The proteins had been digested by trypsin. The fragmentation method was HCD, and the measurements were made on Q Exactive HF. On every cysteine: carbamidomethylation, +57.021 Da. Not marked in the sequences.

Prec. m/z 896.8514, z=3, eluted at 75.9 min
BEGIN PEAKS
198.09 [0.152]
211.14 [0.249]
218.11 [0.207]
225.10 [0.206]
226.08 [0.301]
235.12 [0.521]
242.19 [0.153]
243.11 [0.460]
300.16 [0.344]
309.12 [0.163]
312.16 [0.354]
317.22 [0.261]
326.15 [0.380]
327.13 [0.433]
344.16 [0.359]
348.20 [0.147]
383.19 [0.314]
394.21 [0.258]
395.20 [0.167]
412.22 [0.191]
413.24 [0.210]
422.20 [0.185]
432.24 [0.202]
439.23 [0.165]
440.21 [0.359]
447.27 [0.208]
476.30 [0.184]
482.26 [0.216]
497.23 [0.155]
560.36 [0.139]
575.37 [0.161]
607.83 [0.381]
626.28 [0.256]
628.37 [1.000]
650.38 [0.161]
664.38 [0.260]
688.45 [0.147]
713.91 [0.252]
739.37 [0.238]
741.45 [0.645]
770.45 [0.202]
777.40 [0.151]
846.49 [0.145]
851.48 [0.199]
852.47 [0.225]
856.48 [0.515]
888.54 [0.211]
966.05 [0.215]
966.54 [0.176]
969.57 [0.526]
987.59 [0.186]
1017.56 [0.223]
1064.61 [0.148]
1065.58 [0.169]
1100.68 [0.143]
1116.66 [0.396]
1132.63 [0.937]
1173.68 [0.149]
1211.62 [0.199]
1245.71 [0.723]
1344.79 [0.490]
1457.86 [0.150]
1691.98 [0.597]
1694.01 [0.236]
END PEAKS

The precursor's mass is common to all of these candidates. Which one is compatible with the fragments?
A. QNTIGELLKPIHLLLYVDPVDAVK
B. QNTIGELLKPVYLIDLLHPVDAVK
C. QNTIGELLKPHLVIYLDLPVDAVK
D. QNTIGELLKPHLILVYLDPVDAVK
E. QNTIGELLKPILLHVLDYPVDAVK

Select C (QNTIGELLKPHLVIYLDLPVDAVK). Matching b and y ions: 10 for A, 8 for B, 14 for C, 11 for D and 8 for E.

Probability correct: 99%
Identified fragments:
- LP internal, 211.14
- b2-H2O, 225.10
- b2-NH3, 226.08
- PH internal, 235.12
- LK internal, 242.19
- b2, 243.11
- IGE internal, 300.16
- PVD internal, 312.16
- y3, 317.22
- b3-H2O, 326.15
- b3-NH3, 327.13
- b3, 344.16
- PHL internal, 348.20
- PVDA internal, 383.19
- IGEL internal, 413.24
- y4, 432.24
- b4-H2O, 439.23
- b4-NH3, 440.21
- PHLV internal, 447.27
- LKPH internal, 476.30
- PVDAV internal, 482.26
- b5-NH3, 497.23
- PHLVI internal, 560.36
- b11-NH3++, 607.83
- b6-NH3, 626.28
- y6, 628.37
- b12-NH3++, 664.38
- b13-NH3++, 713.91
- b7-NH3, 739.37
- y7, 741.45
- b14-NH3++, 770.45
- y15++, 846.49
- y8, 856.48
- b17-NH3++, 966.05
- y9, 969.57
- y20++, 1116.66
- y10, 1132.63
- y11, 1245.71
- y13, 1457.86
- y15, 1691.98